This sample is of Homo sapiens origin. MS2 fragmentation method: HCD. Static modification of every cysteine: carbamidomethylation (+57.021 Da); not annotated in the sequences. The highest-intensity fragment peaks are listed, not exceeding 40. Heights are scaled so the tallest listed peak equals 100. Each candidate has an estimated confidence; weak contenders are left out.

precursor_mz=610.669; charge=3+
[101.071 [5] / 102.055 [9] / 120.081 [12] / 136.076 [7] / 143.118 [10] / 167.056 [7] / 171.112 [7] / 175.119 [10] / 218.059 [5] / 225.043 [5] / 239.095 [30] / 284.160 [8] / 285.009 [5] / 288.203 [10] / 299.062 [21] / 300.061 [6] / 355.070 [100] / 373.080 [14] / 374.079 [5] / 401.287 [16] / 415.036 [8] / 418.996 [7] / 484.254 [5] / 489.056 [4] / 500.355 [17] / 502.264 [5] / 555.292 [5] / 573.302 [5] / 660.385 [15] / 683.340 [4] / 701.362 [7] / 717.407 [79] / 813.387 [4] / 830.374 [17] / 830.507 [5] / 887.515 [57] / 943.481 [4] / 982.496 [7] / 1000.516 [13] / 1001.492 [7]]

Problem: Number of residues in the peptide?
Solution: Peptide length = 17 residues.

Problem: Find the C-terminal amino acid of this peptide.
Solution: R = arginine.

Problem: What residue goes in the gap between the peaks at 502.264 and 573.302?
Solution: The residue mass of alanine (A) is 71.037, which matches the gap of 71.038.

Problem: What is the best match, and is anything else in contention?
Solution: FGPSLAQELGLGCVLIR
Confidence: 99%

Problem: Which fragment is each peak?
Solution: {"175.12": "y1", "288.20": "y2", "401.29": "y3", "500.36": "y4", "660.39": "y5", "717.41": "y6", "887.52": "y8", "502.26": "b5", "573.30": "b6", "701.36": "b7", "943.48": "b9", "1000.52": "b10", "484.25": "b5-H2O", "555.29": "b6-H2O", "813.39": "b8-NH3", "982.50": "b10-H2O", "143.12": "LG-CO internal", "171.11": "LG internal", "218.06": "GC internal", "101.07": "immonium Q", "102.06": "immonium E", "120.08": "immonium F"}

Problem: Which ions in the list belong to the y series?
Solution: y1, y2, y3, y4, y5, y6 and y8.

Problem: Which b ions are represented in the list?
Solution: b5, b6, b7, b9 and b10.

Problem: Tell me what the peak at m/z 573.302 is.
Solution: The annotation at m/z 573.302 is b6, which stands for the first 6 residues (FGPSLA), charge 1+.

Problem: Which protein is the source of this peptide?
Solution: Adenine phosphoribosyltransferase (APRT, P07741), residues 71 to 87.